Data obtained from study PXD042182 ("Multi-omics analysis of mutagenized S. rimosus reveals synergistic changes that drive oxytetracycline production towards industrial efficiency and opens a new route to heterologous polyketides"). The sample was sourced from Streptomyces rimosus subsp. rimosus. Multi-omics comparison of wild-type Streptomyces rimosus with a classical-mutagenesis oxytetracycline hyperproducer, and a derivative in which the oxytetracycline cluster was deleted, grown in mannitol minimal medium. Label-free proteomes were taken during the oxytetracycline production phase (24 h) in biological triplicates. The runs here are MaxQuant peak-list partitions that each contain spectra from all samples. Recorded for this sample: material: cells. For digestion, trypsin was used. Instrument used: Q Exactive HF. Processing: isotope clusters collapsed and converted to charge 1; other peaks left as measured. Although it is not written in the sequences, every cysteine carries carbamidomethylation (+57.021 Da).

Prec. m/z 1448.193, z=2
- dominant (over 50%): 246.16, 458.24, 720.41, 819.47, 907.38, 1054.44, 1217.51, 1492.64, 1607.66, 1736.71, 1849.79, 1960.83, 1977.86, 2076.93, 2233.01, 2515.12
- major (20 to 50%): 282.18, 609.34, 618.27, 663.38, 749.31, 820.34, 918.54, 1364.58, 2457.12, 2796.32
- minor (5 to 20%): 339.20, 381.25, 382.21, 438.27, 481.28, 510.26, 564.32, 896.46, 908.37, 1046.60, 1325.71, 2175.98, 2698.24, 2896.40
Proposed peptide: VPLAGPQGVVQLEDQFYFSAMCPDAR [firm, 99%]
Modifications: only the fixed ones | Monoisotopic mass: 2894.3731 Da | Explained intensity: 92% | Bonds covered: 20 of 25 | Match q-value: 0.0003 | Protein's organism: Streptomyces rimosus | Precursor neutral mass: 2894.371 Da | Order not fixed by the main ion series: P2-A4, P6-Q7, P23-D24, A25-R26
Identified fragments:
- y2, 246.16
- internal PLA, 282.18
- internal PLAG, 339.20
- b4, 381.25
- internal PQGV, 382.21
- b5, 438.27
- y4, 458.24
- internal PQGVV, 481.28
- internal PLAGPQ, 564.32
- internal PQGVVQ, 609.34
- y5, 618.27
- b7, 663.38
- b8, 720.41
- y6, 749.31
- b9, 819.47
- y7, 820.34
- y8, 907.38
- b10, 918.54
- b11, 1046.60
- y9, 1054.44
- y10, 1217.51
- y11, 1364.58
- y12, 1492.64
- y13, 1607.66
- y14, 1736.71
- y15, 1849.79
- y16-NH3, 1960.83
- y16, 1977.86
- y17, 2076.93
- y18, 2175.98
- y19, 2233.01
- y22, 2515.12
- y25, 2796.32